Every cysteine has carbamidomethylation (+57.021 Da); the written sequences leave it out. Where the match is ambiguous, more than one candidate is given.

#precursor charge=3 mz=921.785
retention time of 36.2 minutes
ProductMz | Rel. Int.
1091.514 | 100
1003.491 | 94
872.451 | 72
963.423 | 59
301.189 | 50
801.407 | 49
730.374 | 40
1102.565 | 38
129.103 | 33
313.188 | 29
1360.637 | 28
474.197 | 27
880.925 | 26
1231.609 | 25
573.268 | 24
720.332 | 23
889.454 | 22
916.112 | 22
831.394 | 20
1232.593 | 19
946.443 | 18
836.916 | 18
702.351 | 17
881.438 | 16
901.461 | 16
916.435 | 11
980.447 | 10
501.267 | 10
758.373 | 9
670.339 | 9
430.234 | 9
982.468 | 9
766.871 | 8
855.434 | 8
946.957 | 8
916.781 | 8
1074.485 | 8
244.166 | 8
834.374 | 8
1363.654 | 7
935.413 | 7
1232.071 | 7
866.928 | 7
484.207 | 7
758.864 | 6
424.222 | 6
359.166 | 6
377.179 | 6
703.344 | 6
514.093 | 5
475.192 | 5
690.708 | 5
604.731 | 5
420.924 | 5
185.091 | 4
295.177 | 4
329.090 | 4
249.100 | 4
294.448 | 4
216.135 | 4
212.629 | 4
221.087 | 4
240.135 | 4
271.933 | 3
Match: SDRDVFNEKPSKEEVMAATQAEGPK
Probability correct: 99%
Modifications: none; Monoisotopic mass: 2762.3181 Da; Share of listed intensity explained: 80%; Taxon: Homo sapiens; Order taken from the database: S1-R3, P10-K12, T19-Q20, P24-K25
Explained peaks: 129.103 -> y1-H2O+, 185.091 -> int. PS, 216.135 -> int. SK, 244.166 -> y2+, 295.177 -> int. KPS-H2O, 301.189 -> y3+, 313.188 -> int. KPS, 359.166 -> b3+, 430.234 -> y4+, 474.197 -> b4+, 501.267 -> y5+, 573.268 -> b5+, 670.339 -> int. PSKEEV, 702.351 -> b12++, 720.332 -> b6+, 730.374 -> y7+, 766.871 -> b13++, 801.407 -> y8+, 831.394 -> b14++, 834.374 -> b7+, 836.916 -> y16++, 855.434 -> y9-NH3+, 872.451 -> y9+, 880.925 -> b15++, 916.112 -> parent-NH3+++, 946.443 -> b16++, 963.423 -> b8+, 1003.491 -> y10+, 1074.485 -> b9-NH3+, 1091.514 -> b9+, 1102.565 -> y11+, 1231.609 -> y12+, 1232.071 -> b22++, 1360.637 -> y13+

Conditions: The sample was taken from Homo sapiens. Fragment ions were generated by HCD.